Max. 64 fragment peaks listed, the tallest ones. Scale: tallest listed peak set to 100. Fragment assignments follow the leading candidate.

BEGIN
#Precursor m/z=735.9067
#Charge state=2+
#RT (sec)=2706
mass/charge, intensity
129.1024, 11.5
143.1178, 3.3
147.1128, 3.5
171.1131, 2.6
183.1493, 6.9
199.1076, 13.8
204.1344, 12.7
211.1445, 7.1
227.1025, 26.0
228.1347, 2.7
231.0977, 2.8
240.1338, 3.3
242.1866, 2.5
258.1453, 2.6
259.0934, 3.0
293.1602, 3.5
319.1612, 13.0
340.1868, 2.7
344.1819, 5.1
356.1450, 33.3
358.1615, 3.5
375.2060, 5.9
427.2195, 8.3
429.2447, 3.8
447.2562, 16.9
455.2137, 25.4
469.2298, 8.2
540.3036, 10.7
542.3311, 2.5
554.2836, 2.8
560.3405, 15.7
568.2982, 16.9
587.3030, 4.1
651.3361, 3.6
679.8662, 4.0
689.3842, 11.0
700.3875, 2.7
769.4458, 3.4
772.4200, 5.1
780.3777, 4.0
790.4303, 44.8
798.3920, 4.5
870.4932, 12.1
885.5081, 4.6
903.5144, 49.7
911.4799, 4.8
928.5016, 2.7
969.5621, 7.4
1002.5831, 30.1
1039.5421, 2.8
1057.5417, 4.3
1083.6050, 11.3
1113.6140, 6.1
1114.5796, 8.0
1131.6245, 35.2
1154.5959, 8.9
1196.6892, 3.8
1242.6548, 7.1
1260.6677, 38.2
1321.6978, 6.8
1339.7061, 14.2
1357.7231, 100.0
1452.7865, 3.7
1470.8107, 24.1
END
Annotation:
mz,ion
147.1128,y(1)
204.1344,y(2)
319.1612,y(3)
447.2562,y(4)
560.3405,y(5)
689.3842,y(6)
790.4303,y(7)
903.5144,y(8)
1002.5831,y(9)
1131.6245,y(10)
1260.6677,y(11)
1357.7231,y(12)
211.1445,b(2)
340.1868,b(3)
469.2298,b(4)
568.2982,b(5)
911.4799,b(8)
129.1024,y(1)-H2O
429.2447,y(4)-H2O
542.3311,y(5)-H2O
772.4200,y(7)-H2O
885.5081,y(8)-H2O
1113.6140,y(10)-H2O
1242.6548,y(11)-H2O
1339.7061,y(12)-H2O
183.1493,a(2)
540.3036,a(5)
1470.8107,precursor
199.1076,internal PE-CO
227.1025,internal PE
231.0977,internal TE
242.1866,internal IK
259.0934,internal EE
344.1819,internal LTE
356.1450,internal PEE
358.1615,internal EEV
455.2137,internal PEEV
Candidate: IPEEVLTEIKDGK - 99%
PTMs: none | Molecular formula: C65H111N15O23 | Precursor mass error: +0.8 ppm | Share of listed intensity explained: 82% | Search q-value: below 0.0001 | Order not shown by the fragments: none

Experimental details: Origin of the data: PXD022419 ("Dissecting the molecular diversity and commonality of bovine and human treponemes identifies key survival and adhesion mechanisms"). Sample details: organism: Treponema phagedenis; material: cell pellet. Digestion of the proteins employed trypsin. Instrument of acquisition: Q Exactive.